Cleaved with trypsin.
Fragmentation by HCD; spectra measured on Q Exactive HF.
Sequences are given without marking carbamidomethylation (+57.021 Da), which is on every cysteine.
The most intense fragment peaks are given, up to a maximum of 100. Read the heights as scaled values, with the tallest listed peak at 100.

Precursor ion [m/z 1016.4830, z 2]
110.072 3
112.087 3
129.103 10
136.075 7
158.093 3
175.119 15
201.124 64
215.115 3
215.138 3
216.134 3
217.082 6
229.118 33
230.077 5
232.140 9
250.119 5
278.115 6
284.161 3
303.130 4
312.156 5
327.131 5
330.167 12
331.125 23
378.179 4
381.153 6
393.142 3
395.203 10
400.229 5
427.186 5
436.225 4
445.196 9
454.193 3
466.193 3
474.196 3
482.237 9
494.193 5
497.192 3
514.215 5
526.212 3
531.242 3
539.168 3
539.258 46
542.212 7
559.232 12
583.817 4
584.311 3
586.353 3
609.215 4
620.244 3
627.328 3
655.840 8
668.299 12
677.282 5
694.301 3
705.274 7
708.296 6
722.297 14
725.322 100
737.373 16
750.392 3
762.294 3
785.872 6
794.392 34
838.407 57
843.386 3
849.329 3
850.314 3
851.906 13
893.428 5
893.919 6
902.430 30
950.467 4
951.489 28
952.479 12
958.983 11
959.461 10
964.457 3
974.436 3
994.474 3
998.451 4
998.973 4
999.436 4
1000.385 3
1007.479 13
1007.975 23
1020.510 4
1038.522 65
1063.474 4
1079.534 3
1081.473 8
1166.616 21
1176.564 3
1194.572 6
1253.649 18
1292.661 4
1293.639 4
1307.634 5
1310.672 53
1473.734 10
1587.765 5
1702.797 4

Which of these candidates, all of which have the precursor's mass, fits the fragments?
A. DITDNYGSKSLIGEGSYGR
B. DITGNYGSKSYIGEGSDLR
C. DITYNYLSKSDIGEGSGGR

A fits best. Matched b and y ion counts: 30 for A, 7 for B and 8 for C.

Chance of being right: 0.99
Fragment ions:
725.322,y7
1038.522,y10
201.124,a2
838.407,y8
1310.672,y13
539.258,y5
794.392,y15++
229.118,b2
902.430,y17++
951.489,y9
331.125,internal TDN
1007.975,precursor-NH3++
1166.616,y11
1253.649,y12
737.373,y14++
175.119,y1
722.297,b6
851.906,y16++
1007.479,precursor-H2O++
559.232,b5
668.299,y6
330.167,b3
395.203,y3
1473.734,y14
232.140,y2
482.237,y4
445.196,b4
655.840,y13++
1081.473,b10
136.075,immonium Y
542.212,b5-NH3
705.274,b6-NH3
217.082,internal TD
708.296,y7-NH3
785.872,y15-NH3++
893.919,y17-NH3++
1194.572,b11
278.115,internal NY
1587.765,y15
230.077,internal DN
250.119,internal NY-CO
893.428,y17-H2O++
312.156,b3-H2O
427.186,b4-H2O
378.179,y3-NH3
1020.510,y10-H2O
1292.661,y13-H2O
1702.797,y16
1293.639,y13-NH3
950.467,y18-NH3++
583.817,y11++
1063.474,b10-H2O
393.142,internal DNY
849.329,b8-NH3
215.115,y2-NH3
112.087,immonium R-NH3
158.093,y1-NH3
216.134,internal SK
843.386,y16-NH3++
694.301,a6
531.242,a5
215.138,internal IT
762.294,b7-NH3
1176.564,b11-H2O
627.328,y12++